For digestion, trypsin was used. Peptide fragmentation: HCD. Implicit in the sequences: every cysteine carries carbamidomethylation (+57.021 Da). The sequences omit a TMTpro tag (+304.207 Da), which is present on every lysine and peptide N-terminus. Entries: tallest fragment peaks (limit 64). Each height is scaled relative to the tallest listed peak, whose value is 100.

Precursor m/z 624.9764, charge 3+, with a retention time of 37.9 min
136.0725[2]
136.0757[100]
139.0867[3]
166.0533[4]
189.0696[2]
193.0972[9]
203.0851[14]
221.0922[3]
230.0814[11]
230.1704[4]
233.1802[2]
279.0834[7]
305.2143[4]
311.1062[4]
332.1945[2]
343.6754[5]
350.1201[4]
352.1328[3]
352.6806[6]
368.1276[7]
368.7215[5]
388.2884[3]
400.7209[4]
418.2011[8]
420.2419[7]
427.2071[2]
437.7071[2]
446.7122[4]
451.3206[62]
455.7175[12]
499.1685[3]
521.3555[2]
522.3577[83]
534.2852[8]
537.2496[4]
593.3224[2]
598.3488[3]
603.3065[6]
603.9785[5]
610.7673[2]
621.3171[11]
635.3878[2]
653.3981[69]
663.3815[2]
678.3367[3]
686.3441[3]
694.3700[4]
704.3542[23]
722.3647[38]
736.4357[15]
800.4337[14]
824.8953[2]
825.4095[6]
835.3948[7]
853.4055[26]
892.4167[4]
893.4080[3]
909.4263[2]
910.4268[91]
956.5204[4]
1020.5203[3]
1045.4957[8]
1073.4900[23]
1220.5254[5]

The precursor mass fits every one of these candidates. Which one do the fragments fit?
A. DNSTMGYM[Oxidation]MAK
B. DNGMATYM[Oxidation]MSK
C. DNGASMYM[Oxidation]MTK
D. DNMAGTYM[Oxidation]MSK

Answer A: DNSTMGYM[Oxidation]MAK. Compare the matched b and y ions: 14 for A, 3 for B, 3 for C and 3 for D.

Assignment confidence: 99%
Fragment ions:
| m/z | ion |
|---|---|
| 136.0757 | Y immonium |
| 189.0696 | MG internal |
| 193.0972 | GY-CO internal |
| 203.0851 | MA internal |
| 221.0922 | GY internal |
| 279.0834 | M[Oxidation]M internal |
| 305.2143 | cleaved tag |
| 311.1062 | YM[Oxidation] internal |
| 350.1201 | M[Oxidation]MA internal |
| 352.1328 | MGY internal |
| 368.1276 | GYM[Oxidation] internal |
| 368.7215 | y4-CH4SO++ |
| 400.7209 | y4++ |
| 420.2419 | b1 |
| 451.3206 | y1 |
| 499.1685 | MGYM[Oxidation] internal |
| 522.3577 | y2 |
| 534.2852 | b2 |
| 593.3224 | a3 |
| 603.3065 | b3-H2O |
| 621.3171 | b3 |
| 635.3878 | y3-H2O |
| 653.3981 | y3 |
| 694.3700 | a4 |
| 704.3542 | b4-H2O |
| 722.3647 | b4 |
| 736.4357 | y4-CH4SO |
| 800.4337 | y4 |
| 825.4095 | a5 |
| 835.3948 | b5-H2O |
| 853.4055 | b5 |
| 892.4167 | b6-H2O |
| 893.4080 | b6-NH3 |
| 910.4268 | b6 |
| 956.5204 | y6-CH4SO |
| 1020.5203 | y6 |
| 1045.4957 | a7 |
| 1073.4900 | b7 |
| 1220.5254 | b8 |